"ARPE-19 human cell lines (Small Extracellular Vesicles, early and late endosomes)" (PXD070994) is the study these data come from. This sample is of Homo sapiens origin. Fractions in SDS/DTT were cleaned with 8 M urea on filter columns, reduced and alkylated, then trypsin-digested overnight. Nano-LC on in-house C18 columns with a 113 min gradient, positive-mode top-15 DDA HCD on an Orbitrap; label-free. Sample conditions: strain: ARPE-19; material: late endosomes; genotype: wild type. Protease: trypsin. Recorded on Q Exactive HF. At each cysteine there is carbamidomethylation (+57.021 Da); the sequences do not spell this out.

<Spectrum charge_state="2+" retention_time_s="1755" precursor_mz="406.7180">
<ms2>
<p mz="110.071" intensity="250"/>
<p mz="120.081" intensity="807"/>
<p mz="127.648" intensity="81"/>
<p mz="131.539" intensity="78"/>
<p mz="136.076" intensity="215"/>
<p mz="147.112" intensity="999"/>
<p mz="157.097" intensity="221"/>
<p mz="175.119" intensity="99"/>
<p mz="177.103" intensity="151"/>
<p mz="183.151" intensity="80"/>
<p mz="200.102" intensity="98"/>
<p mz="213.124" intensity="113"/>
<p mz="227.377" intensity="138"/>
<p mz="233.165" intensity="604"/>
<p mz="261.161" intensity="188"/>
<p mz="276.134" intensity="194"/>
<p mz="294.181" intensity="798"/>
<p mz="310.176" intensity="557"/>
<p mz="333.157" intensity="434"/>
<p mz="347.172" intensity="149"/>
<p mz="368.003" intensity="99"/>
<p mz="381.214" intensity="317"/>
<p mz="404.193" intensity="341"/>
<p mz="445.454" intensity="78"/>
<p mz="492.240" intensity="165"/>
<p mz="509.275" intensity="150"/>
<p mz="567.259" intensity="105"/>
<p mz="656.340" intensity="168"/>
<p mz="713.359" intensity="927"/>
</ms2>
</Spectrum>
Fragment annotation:
- y1 +K, 147.112
- y2 +Y, 310.176
- y3 +A, 381.214
- y4 +Q, 509.275
- y5 +F, 656.340
- y6 +G, 713.359
- b2 +VG, 157.097
- y4-NH3, 492.240
- int. QA, 200.102
- int. FQ, 276.134
- int. GFQ, 333.157
- int. FQA, 347.172
- int. GFQA, 404.193
- imm(F), 120.081
- imm(Y), 136.076
Call: VGFQAYK, probability 0.99
Explained intensity: 67%; Bonds covered: 6 of 6; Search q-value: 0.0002; Organism: Homo sapiens